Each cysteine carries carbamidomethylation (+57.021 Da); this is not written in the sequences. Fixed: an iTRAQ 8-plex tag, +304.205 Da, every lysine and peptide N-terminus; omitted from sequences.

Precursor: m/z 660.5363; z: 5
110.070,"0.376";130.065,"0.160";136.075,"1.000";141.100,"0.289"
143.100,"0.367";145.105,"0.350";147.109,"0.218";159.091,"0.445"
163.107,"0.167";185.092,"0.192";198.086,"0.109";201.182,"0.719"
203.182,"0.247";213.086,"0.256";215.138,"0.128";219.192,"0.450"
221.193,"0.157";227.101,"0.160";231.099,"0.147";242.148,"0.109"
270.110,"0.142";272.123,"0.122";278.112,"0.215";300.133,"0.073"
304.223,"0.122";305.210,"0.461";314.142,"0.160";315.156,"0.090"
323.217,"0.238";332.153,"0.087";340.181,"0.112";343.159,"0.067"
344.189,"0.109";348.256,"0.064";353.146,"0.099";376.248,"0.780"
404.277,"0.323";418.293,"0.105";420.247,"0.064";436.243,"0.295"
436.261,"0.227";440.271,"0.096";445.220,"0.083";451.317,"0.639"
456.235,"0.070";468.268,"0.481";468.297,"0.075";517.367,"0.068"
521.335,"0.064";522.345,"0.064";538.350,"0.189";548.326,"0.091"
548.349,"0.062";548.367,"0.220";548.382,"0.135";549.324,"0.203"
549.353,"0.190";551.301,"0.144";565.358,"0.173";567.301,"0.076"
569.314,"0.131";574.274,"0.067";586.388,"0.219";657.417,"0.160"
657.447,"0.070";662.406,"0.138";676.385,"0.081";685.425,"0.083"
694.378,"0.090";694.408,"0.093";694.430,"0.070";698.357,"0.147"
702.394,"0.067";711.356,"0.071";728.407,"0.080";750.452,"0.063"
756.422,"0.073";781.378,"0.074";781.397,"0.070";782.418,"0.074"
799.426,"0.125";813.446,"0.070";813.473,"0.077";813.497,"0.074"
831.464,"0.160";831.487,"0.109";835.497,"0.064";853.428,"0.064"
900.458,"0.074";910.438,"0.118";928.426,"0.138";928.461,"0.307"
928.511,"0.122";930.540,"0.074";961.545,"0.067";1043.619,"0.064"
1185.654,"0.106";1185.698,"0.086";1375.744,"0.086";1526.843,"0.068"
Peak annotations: y1 +K 451.317, y2 +N 565.358, y3 +E 694.408, y4 +H 831.464, y5 +V 930.540, y6 +L 1043.619, b1 +Y 468.268, b2 +T 569.314, b3 +E 698.357, b4 +T 799.426, b5 +E 928.461, y2-NH3 548.326, y3-H2O 676.385, y4-H2O 813.446, b4-H2O 781.397, b5-H2O 910.438, a5 900.458, imm. H 110.070, imm. Y 136.075
Best match: YTETEIQSVYNYETTELVHENK
Assignment confidence: 99%
Competing matches: none
PTMs: only the fixed ones; Elemental formula: C132[13C]14H224N34[15N]2O50; Monoisotopic mass: 3297.6502 Da; Mass error: -1.6 ppm; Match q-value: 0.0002; Protein match: inositol-3-phosphate synthase (Ahy_A03g011898, A0A444ZX63); Position in protein: 15-36; Protein's organism: Arachis hypogaea; Order not shown by the fragments: I6-E16

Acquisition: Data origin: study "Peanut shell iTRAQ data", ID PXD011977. Source species: Arachis hypogaea. Sample details: run type: fraction series; material: shell; extract: high-pH reversed-phase peptide fraction; itraq channels: mixed treatment conditions. Proteins were cut into peptides with trypsin. Instrument used: TripleTOF 5600.